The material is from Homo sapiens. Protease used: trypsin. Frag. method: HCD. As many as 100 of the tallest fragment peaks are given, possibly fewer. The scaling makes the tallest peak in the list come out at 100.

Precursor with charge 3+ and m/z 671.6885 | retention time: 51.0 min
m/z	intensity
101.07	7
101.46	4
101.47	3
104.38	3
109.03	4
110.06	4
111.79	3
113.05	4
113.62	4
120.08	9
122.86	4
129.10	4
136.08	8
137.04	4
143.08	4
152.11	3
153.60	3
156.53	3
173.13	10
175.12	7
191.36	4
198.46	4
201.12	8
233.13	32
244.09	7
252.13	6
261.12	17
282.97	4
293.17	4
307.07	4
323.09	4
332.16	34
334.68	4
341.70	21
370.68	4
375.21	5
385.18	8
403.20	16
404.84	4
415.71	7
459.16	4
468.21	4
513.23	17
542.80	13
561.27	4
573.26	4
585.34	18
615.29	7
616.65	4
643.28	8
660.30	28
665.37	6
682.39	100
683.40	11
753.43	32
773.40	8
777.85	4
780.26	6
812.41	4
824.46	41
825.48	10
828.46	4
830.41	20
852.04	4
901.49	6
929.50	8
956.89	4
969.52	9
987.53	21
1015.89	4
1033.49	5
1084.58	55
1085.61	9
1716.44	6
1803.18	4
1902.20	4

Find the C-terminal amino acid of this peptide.
R = arginine.

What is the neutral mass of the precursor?
Result 2012.044 Da; calc: (m/z − 1.00728) × 3.

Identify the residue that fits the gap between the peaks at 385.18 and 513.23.
The match is glutamine (Q): gap 128.05, residue mass 128.06.

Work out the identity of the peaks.
101.07: imm. Q
120.08: imm. F
136.08: imm. Y
143.08: a1
175.12: y1
233.13: internal-PY-CO
244.09: internal-DQ
252.13: b2-H2O
261.12: internal-PY
293.17: y5^2
332.16: internal-PYA
341.70: y6^2
385.18: b3
403.20: internal-PYAA
513.23: b4
542.80: y10^2
585.34: y5
660.30: b5
682.39: y6
753.43: y7
824.46: y8
830.41: b7
969.52: y9-H2O
987.53: y9
1084.58: y10

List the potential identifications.
  (+42.01)-QVDQFLGVPYAAPPLAER | near certain, 99%